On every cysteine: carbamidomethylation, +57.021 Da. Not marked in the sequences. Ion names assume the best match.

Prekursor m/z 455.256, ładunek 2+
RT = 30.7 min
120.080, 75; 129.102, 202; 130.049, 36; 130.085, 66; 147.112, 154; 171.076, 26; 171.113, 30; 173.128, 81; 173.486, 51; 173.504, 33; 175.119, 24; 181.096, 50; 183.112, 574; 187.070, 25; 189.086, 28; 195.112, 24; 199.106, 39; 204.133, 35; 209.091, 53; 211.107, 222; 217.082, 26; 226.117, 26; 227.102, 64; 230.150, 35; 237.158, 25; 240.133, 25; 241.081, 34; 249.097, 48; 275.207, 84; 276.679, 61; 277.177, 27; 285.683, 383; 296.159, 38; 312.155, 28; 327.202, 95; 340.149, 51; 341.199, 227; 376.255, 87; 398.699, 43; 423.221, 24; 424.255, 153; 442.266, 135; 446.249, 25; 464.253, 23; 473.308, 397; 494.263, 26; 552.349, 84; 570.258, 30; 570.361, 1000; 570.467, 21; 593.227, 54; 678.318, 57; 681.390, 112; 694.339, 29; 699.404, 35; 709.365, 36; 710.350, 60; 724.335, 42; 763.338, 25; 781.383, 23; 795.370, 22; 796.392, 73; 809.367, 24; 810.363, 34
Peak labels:
147.11,y1
275.21,y2
376.26,y3
473.31,y4
237.16,y4++
570.36,y5
285.68,y5++
699.40,y6
211.11,b2
340.15,b3
129.10,y1-H2O
130.09,y1-NH3
552.35,y5-H2O
276.68,y5-H2O++
681.39,y6-H2O
341.20,y6-H2O++
183.11,a2
312.16,a3
446.25,parent-H2O++
171.11,internal PT-CO
181.10,internal PT-H2O
195.11,internal PP
199.11,internal PT
209.09,internal EP-H2O
227.10,internal EP
230.15,internal TK
296.16,internal PPT
327.20,internal PTK
423.22,internal VEPP
424.26,internal PPTK
Proposed peptide: [Gln->pyro-Glu]-QVEPPTKK, 99%
Mods: cyclisation to pyroglutamate on the N-terminus
Calculated monoisotopic mass: 908.4967 Da
Share of listed intensity explained: 76%
Bonds covered: 6 of 7
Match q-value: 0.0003
Protein: Elongation factor 1-delta (Eef1d, P57776)
Protein positions: 137-144
Order taken from the database: Q1-V2

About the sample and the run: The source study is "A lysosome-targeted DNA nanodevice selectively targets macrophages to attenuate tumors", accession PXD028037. The sample is from Mus musculus. The digest was prepared with trypsin. Instrument: Orbitrap Fusion Lumos (fragmentation by HCD).